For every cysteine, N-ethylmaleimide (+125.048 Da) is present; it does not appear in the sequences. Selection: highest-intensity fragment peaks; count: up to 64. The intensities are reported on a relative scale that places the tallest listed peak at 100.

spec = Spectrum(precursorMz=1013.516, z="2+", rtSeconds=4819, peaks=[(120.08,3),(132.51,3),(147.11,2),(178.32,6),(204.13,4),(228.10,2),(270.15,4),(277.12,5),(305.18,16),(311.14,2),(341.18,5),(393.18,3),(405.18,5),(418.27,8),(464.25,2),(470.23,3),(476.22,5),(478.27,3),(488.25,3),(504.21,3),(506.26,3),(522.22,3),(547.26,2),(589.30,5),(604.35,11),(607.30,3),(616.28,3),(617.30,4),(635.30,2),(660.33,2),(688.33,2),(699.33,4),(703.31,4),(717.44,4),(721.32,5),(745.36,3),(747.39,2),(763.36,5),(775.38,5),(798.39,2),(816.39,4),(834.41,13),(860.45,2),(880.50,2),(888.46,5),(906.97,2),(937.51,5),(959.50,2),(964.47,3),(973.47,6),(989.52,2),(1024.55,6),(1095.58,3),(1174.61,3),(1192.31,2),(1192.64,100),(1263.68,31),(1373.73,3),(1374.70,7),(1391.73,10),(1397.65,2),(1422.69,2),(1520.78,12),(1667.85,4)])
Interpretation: LSSAFEQAPASGYLWITGK
How sure: 99%
Lower-ranked matches: -
PTMs: none
Elemental formula: C94H140N22O28
Cleavages seen: 15 of 18
Residues the ladder does not order: L1-A4
Fragment ions: immonium F 120.08, y1 147.11, y2 204.13, b3-H2O 270.15, internal FE 277.12, y3 305.18, b4-H2O 341.18, internal SSAF 393.18, internal FEQ 405.18, y4 418.27, internal AFEQ 476.22, a5 478.27, b5-H2O 488.25, b5 506.26, internal PASGYL 589.30, y5 604.35, b6-H2O 617.30, y6 717.44, b7-H2O 745.36, b7 763.36, b8-H2O 816.39, b8 834.41, y7 880.50, y8 937.51, y9 1024.55, y10 1095.58, y11 1192.64, y12 1263.68, y13-H2O 1373.73, y13-NH3 1374.70, y13 1391.73, b14 1422.69, y14 1520.78, y15 1667.85

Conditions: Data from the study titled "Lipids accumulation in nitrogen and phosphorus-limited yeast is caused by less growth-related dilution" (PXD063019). The study's record names Yarrowia lipolytica and Rhodotorula toruloides. Sample conditions: strain: IFO0880; material: cells; method: label-free data-dependent acquisition, Orbitrap Fusion Lumos. enzyme=trypsin. Fragmentation by HCD.